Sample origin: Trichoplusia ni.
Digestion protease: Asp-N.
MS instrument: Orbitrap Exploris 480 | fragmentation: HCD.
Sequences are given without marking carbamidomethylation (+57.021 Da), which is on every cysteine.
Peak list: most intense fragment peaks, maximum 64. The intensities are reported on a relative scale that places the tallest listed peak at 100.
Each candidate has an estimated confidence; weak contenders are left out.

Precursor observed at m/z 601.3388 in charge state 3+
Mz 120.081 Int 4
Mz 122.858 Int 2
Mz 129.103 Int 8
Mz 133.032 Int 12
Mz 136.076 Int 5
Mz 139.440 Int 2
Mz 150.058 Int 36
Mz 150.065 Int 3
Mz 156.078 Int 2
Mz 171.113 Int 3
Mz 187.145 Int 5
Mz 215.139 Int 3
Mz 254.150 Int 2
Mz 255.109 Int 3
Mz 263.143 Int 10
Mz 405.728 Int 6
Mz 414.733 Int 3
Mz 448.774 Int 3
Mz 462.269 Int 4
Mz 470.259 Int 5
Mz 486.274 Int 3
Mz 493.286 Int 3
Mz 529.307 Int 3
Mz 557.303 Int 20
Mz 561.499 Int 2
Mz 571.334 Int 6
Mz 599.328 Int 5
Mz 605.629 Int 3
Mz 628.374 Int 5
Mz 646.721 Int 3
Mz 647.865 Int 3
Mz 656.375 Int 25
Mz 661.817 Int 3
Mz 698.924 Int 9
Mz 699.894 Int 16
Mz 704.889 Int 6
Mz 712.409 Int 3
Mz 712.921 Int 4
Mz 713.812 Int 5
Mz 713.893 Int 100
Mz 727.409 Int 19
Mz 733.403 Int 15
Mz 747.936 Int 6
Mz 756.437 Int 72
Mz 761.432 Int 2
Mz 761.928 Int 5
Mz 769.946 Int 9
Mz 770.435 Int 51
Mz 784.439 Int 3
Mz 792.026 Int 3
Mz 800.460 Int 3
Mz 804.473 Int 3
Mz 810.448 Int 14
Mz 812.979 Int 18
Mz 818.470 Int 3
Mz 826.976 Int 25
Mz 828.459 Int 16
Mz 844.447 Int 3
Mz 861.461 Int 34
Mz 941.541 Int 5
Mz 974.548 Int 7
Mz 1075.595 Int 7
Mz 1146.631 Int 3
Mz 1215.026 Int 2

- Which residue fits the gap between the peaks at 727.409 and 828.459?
  The difference is 101.050, which corresponds to threonine (T), residue mass 101.048.

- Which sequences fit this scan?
  DRTLAVATLQSRNILM
Confidence: 99%

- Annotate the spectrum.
  150.058 y1, 171.113 int AV, 187.145 int TL-CO, 215.139 int TL, 255.109 b2-NH3, 263.143 y2, 405.728 b8-H2O++, 414.733 b8++, 462.269 b9-H2O++, 529.307 a5, 557.303 b5, 628.374 a6, 647.865 b12-H2O++, 656.375 b6, 704.889 b13-H2O++, 713.893 b13++, 727.409 b7, 733.403 y6, 761.432 b14-H2O++, 761.928 b14-NH3++, 770.435 b14++, 800.460 a8, 810.448 b8-H2O, 818.470 b15-NH3++, 826.976 b15++, 828.459 b8, 861.461 y7, 941.541 b9, 974.548 y8, 1075.595 y9, 1146.631 y10

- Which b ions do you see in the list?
  b5, b6, b7, b8, b9, b13, b14 and b15.

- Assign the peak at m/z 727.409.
  Peak m/z 727.409 -> b7: the first 7 residues (DRTLAVA), charge 1+.

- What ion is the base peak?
  It is b13++ at m/z 713.893: the first 13 residues (DRTLAVATLQSRN), charge 2+.